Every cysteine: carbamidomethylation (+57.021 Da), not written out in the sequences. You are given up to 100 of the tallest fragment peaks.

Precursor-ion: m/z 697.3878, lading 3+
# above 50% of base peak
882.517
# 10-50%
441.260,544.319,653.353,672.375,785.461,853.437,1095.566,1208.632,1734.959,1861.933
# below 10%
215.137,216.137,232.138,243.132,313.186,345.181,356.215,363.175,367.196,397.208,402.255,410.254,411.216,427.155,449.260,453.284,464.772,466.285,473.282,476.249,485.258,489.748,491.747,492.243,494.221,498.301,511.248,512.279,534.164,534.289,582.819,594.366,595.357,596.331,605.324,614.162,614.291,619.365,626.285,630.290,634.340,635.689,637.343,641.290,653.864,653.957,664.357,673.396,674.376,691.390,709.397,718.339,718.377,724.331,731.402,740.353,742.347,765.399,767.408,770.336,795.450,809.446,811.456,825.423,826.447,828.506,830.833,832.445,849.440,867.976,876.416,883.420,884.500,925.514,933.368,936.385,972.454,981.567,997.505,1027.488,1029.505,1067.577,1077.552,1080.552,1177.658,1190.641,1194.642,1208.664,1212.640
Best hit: ELIPQHMFVIPIQAAIGGR
Probability correct: 0.99
PTMs: none
Precursor error: -4.3 ppm
Backbone bonds with an ion: 11 of 18
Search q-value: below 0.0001
Organism: Caulobacter vibrioides
Measured neutral mass: 2089.142 Da
Residues whose order the peaks leave open: E1-L2, P4-H6, F8-V9, A15-G17, G18-R19
Labelled peaks: 232.138 is y2 | 473.282 is y5 | 544.319 is y6 | 672.375 is y7 | 785.461 is y8 | 882.517 is y9 | 498.301 is y10++ | 1734.959 is y16 | 867.976 is y16++ | 243.132 is b2 | 356.215 is b3 | 718.377 is b6 | 849.440 is b7 | 1095.566 is b9 | 1208.664 is b10 | 653.353 is b11++ | 809.446 is b14++ | 489.748 is b8-H2O++ | 1077.552 is b9-H2O | 1190.641 is b10-H2O | 765.399 is b13-NH3++ | 215.137 is a2 | 691.390 is prec-H2O+++ | 313.186 is internal IQA | 363.175 is internal PQH | 740.353 is internal PQHMFV

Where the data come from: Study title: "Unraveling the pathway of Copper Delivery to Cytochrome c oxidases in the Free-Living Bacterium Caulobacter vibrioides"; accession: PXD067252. The sample is from Caulobacter vibrioides NA1000. Experimental condition: strain: NA1000; material: whole cells. Peptides were produced with trypsin as the protease. Instrument of acquisition: timsTOF Pro.